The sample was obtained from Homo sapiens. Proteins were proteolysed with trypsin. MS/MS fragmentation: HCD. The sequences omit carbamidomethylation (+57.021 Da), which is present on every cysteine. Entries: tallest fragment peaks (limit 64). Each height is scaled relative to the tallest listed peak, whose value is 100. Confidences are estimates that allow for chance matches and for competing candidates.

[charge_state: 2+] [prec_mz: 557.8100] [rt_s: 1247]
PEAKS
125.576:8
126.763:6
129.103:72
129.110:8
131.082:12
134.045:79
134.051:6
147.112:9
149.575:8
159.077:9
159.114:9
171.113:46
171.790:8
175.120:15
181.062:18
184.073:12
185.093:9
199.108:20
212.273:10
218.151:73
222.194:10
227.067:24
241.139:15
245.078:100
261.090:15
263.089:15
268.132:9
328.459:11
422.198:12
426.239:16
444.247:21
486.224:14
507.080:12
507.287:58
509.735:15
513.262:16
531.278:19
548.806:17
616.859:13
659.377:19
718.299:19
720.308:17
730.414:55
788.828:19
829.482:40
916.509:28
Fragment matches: 129.103 = y1-H2O; 147.112 = y1; 171.113 = a2; 185.093 = internal-PS; 199.108 = b2; 218.151 = y2; 268.132 = b3-H2O; 426.239 = y4-H2O; 444.247 = y4; 507.287 = y10 2+; 513.262 = y5-H2O; 531.278 = y5; 548.806 = precursor-H2O 2+; 659.377 = y6; 730.414 = y7; 829.482 = y8; 916.509 = y9
Rank 1: TPSVAKSPEAK
Estimated confidence: confident, 99%
Modified residues: none; Molecular formula: C48H83N13O17; Calculated mass: 1113.6030 Da; Precursor mass error: +2.2 ppm; Taxon: Homo sapiens; Neutral mass: 1113.605 Da